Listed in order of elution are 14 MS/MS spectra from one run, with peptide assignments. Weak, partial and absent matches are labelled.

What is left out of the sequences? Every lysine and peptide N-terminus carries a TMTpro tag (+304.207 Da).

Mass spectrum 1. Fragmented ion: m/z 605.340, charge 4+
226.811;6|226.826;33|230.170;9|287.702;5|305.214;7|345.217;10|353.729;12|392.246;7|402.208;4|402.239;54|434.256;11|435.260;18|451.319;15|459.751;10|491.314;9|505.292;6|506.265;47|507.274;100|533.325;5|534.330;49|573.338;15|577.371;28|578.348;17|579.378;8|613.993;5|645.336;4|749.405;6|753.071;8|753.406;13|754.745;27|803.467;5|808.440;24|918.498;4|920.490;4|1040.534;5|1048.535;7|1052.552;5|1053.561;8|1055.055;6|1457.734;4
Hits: {"IRNN(+0.98)DKESTGDQK": "50%", "IRN(+0.98)NDKESTGDQK": "40%"}
The site of the modification is ambiguous.
Protein match: Molybdopterin oxidoreductase, iron-sulfur binding subunit (hmoA, Q6MML9); Position in protein: 1010-1022
Assigned peaks for the first candidate:
m/z 287.702: b2++
m/z 305.214: intact tag
m/z 402.239: b4++
m/z 451.319: y1+
m/z 459.751: b5++
m/z 579.378: y2+
m/z 613.993: b11+++
m/z 803.467: b4+
m/z 808.440: y9++
m/z 918.498: b5+
m/z 920.490: b11++

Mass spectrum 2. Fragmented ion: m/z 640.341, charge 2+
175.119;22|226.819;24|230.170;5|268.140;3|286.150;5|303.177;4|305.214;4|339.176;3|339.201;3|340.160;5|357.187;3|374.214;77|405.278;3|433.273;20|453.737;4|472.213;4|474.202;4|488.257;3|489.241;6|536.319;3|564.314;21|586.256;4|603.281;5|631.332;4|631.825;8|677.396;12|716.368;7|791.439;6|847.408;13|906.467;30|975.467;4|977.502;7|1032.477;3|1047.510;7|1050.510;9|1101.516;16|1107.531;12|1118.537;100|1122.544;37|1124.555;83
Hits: {"QMLNN(+0.98)AQR": "99%"}
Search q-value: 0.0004
Assigned peaks:
m/z 175.119: y1+
m/z 286.150: y2-NH3+
m/z 303.177: y2+
m/z 305.214: intact tag
m/z 357.187: y3-NH3+
m/z 374.214: y3+
m/z 405.278: a1+
m/z 433.273: b1+
m/z 472.213: y4-NH3+
m/z 474.202: internal MLNN(+0.98)
m/z 489.241: y4+
m/z 536.319: a2+
m/z 564.314: b2+
m/z 586.256: y5-NH3+
m/z 603.281: y5+
m/z 631.332: prec-H2O++
m/z 631.825: prec-NH3++
m/z 677.396: b3+
m/z 716.368: y6+
m/z 791.439: b4+
m/z 847.408: y7+
m/z 906.467: b5+
m/z 977.502: b6+

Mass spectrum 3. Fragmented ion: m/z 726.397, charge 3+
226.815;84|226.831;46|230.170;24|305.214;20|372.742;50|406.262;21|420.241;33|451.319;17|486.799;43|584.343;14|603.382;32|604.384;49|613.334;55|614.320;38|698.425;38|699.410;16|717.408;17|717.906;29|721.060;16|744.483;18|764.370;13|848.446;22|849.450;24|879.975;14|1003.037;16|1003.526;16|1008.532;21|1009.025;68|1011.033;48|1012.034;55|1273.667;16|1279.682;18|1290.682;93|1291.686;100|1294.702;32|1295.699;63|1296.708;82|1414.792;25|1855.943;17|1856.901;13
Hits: {"DAS(+27.99)GTINVDIDHKR": "20%", "DASGT(+27.99)INVDIDHKR": "15%"}
The site of the modification is ambiguous.
Assigned peaks for the first candidate:
m/z 305.214: intact tag
m/z 372.742: y3++
m/z 420.241: b1+
m/z 486.799: y5++
m/z 744.483: y3+
m/z 764.370: b5+

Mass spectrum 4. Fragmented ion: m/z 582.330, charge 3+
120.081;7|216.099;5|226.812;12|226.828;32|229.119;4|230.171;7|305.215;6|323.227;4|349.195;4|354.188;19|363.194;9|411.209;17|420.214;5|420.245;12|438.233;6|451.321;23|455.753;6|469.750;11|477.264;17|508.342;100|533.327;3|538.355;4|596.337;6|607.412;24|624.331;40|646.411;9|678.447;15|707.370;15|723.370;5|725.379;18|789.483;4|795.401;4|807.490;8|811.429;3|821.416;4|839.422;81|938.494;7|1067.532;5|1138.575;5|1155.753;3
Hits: {"N(+0.98)GFTNVEAVGK": "99%"}
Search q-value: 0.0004; Protein match: Outer membrane protein (Bd0883, Q6MPH1); Position in protein: 322-332
Assigned peaks:
m/z 120.081: F immonium
m/z 216.099: internal TN
m/z 229.119: internal VE
m/z 305.215: intact tag
m/z 420.245: b1+
m/z 451.321: y1+
m/z 477.264: b2+
m/z 508.342: y2+
m/z 596.337: a3+
m/z 607.412: y3+
m/z 624.331: b3+
m/z 678.447: y4+
m/z 707.370: b4-H2O+
m/z 725.379: b4+
m/z 789.483: y5-H2O+
m/z 807.490: y5+
m/z 811.429: a5+
m/z 821.416: b5-H2O+
m/z 839.422: b5+
m/z 938.494: b6+
m/z 1067.532: b7+
m/z 1138.575: b8+

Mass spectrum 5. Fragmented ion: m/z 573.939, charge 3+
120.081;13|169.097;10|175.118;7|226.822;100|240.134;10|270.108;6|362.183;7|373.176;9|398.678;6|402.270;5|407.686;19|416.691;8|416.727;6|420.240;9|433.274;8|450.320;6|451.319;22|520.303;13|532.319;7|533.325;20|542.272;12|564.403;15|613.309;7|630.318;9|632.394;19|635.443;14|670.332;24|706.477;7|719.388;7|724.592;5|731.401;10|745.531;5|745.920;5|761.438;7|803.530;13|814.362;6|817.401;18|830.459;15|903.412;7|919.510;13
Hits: {"H(+15.99)GDDSAFGAYFGR": "70%"}
Assigned peaks:
m/z 120.081: F immonium
m/z 175.118: y1+
m/z 362.183: y3-NH3+
m/z 373.176: b4++
m/z 407.686: b5-H2O++
m/z 416.691: b5++
m/z 542.272: y4+
m/z 613.309: y5+
m/z 630.318: b3+
m/z 670.332: y6+
m/z 814.362: b5-H2O+
m/z 817.401: y7+
m/z 903.412: b6+

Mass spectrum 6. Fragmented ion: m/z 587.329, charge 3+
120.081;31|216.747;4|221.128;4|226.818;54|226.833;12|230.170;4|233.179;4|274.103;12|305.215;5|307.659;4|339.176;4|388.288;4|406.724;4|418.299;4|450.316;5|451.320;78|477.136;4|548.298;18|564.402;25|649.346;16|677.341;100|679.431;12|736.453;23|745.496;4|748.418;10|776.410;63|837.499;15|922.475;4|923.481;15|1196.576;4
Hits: {"T(+27.99)NEVFTGDIK": "90%"}
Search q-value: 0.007; Protein match: Putative translation initiation inhibitor (tdcF, Q6MM76); Position in protein: 39-48
Assigned peaks:
m/z 120.081: F immonium
m/z 274.103: internal TGD
m/z 305.215: intact tag
m/z 451.320: y1+
m/z 548.298: b2+
m/z 564.402: y2+
m/z 649.346: a3+
m/z 677.341: b3+
m/z 679.431: y3+
m/z 736.453: y4+
m/z 748.418: a4+
m/z 776.410: b4+
m/z 837.499: y5+
m/z 923.481: b5+
m/z 1196.576: b8+

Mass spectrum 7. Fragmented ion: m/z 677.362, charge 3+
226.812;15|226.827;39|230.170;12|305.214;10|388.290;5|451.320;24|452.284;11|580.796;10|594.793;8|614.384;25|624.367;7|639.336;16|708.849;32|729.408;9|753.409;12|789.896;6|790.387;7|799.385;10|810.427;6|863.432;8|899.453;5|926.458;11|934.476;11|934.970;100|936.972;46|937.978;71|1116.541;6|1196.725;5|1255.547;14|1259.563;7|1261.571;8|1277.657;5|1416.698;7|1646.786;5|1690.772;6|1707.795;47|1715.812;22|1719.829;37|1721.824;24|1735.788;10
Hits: {"FTAEGVQEIDYK with a sodium ion in place of a proton (+21.982 Da) (unlocalised)": "90%"}
Assigned peaks:
m/z 305.214: intact tag
m/z 451.320: y1+
m/z 452.284: b1+
m/z 614.384: y2+
m/z 624.367: b3+
m/z 639.336: y8++
m/z 729.408: y3+
m/z 753.409: b4+
m/z 789.896: y11++
m/z 810.427: b5+
m/z 1277.657: y8+
m/z 1416.698: b10+

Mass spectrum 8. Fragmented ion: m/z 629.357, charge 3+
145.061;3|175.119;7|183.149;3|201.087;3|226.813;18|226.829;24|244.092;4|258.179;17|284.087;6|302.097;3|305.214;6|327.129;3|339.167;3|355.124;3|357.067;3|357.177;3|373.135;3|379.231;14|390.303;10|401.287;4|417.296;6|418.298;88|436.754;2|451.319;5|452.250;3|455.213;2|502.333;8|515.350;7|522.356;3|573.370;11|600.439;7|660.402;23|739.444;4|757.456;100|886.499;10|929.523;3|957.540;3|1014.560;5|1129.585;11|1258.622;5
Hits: {"LPIEN(+0.98)GAEPSATLIR": "98%"}
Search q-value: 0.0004; Protein match: Putative lipoprotein (Bd2031, Q6MLH9); Position in protein: 92-106
Assigned peaks:
m/z 175.119: y1+
m/z 201.087: internal AE
m/z 244.092: internal N(+0.98)GA
m/z 284.087: internal EN(+0.98)G-H2O
m/z 302.097: internal EN(+0.98)G
m/z 305.214: intact tag
m/z 357.177: internal PSAT
m/z 373.135: internal EN(+0.98)GA
m/z 379.231: y7++
m/z 390.303: a1+
m/z 401.287: y3+
m/z 418.298: b1+
m/z 455.213: internal PIEN(+0.98)
m/z 502.333: y4+
m/z 515.350: b2+
m/z 573.370: y5+
m/z 600.439: a3+
m/z 660.402: y6+
m/z 739.444: y7-H2O+
m/z 757.456: y7+
m/z 886.499: y8+
m/z 929.523: b6+
m/z 957.540: y9+
m/z 1014.560: y10+
m/z 1258.622: y12+

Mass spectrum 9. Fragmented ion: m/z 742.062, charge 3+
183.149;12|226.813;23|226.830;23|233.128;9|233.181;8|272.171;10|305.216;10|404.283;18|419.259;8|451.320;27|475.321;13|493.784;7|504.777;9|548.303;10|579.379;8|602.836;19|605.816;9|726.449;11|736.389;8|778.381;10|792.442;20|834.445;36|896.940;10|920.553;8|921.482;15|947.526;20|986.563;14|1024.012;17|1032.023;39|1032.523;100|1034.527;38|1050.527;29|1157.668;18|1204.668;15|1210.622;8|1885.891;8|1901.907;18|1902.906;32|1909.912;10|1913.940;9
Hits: unassigned

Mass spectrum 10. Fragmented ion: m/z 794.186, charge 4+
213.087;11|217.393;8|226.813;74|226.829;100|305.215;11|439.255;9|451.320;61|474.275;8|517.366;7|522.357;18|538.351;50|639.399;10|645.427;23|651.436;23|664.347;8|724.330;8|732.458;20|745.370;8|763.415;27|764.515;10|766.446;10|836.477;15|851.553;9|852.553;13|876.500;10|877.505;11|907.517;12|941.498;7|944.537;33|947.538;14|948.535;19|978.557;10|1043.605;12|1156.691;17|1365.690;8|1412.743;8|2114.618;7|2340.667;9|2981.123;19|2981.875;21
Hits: {"IVQSPDVIPADSEAGRAALAAGGEAAK isolated at M+1": "90%"}
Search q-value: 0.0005
Assigned peaks:
m/z 305.215: intact tag
m/z 451.320: y1+
m/z 517.366: b2+
m/z 522.357: y2+
m/z 645.427: b3+
m/z 732.458: b4+
m/z 836.477: y6+
m/z 907.517: y7+
m/z 944.537: b6+
m/z 978.557: y8+
m/z 1043.605: b7+
m/z 1156.691: b8+

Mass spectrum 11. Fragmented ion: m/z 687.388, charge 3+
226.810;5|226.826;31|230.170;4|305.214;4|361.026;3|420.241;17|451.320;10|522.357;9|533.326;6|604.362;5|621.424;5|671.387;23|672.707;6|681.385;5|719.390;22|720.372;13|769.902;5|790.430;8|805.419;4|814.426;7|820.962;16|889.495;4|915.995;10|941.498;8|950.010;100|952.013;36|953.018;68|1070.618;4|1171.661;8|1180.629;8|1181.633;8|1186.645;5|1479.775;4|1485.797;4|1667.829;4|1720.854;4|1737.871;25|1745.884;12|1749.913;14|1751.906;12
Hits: {"DIADAVTAAGVEVAK with a sodium ion in place of a proton (+21.982 Da) (unlocalised)": "90%"}
Assigned peaks:
m/z 305.214: intact tag
m/z 420.241: b1+
m/z 451.320: y1+
m/z 522.357: y2+
m/z 533.326: b2+
m/z 604.362: b3+
m/z 621.424: y3+
m/z 671.387: y11++
m/z 681.385: prec-H2O+++
m/z 719.390: b4+
m/z 790.430: b5+
m/z 820.962: y14++
m/z 889.495: b6+
m/z 1070.618: y8+
m/z 1171.661: y9+

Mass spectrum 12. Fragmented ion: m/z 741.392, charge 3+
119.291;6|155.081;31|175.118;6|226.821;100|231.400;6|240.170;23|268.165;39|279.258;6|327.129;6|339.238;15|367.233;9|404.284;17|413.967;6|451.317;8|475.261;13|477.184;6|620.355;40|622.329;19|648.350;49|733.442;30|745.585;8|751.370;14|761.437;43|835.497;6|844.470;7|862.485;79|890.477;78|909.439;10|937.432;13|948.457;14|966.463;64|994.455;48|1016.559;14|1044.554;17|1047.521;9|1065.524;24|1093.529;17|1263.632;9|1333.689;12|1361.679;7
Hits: {"VTDIEPGLVGGT(+27.99)EFSNVR": "45%", "VT(+27.99)DIEPGLVGGTEFSNVR": "30%"}
The site of the modification is ambiguous.
Assigned peaks for the first candidate:
m/z 175.118: y1+
m/z 268.165: internal PGL
m/z 367.233: internal PGLV
m/z 404.284: b1+
m/z 475.261: y4+
m/z 620.355: b3+
m/z 622.329: y5+
m/z 733.442: b4+
m/z 751.370: y6+
m/z 844.470: b5-H2O+
m/z 862.485: b5+
m/z 937.432: y8+
m/z 994.455: y9+
m/z 1016.559: b7+
m/z 1093.529: y10+
m/z 1263.632: y12+

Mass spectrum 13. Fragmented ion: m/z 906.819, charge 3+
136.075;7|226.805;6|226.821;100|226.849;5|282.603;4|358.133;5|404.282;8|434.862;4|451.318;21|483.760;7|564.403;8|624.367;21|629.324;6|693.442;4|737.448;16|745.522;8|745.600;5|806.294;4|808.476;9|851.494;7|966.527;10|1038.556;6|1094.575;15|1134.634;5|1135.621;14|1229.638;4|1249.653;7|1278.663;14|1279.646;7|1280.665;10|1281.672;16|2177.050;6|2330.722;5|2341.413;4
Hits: {"VGYINDQYVLNPTQ(+0.98)DELK": "80%", "VGYINDQYVLN(+0.98)PTQDELK": "15%"}
The site of the modification is ambiguous.
Assigned peaks for the first candidate:
m/z 136.075: Y immonium
m/z 358.133: internal NDQ
m/z 404.282: b1+
m/z 451.318: y1+
m/z 564.403: y2+
m/z 624.367: b3+
m/z 693.442: y3+
m/z 737.448: b4+
m/z 808.476: y4+
m/z 851.494: b5+
m/z 966.527: b6+
m/z 1038.556: y6+
m/z 1094.575: b7+
m/z 1135.621: y7+
m/z 1249.653: y8+

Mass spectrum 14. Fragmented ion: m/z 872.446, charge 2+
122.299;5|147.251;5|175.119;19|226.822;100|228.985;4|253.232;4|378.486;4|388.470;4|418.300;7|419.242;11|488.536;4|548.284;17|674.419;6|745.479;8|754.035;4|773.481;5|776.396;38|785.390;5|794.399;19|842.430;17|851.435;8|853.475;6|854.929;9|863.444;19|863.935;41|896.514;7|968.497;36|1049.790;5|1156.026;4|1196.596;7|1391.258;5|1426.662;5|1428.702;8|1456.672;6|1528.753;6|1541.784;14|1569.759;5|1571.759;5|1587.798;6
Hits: {"LNIGEDVEEMLR and a sodium ion in place of a proton (+21.982 Da), position not fixed by the fragments": "90%"}
Assigned peaks:
m/z 175.119: y1+
m/z 418.300: b1+
m/z 419.242: y3+
m/z 548.284: y4+
m/z 776.396: y6+
m/z 853.475: b5+
m/z 863.444: prec-H2O++
m/z 863.935: prec-NH3++
m/z 968.497: b6+
m/z 1196.596: b8+
m/z 1428.702: a10+
m/z 1456.672: b10+
m/z 1541.784: a11+
m/z 1569.759: b11+

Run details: Protease: trypsin. Source instrument: Orbitrap Fusion Lumos.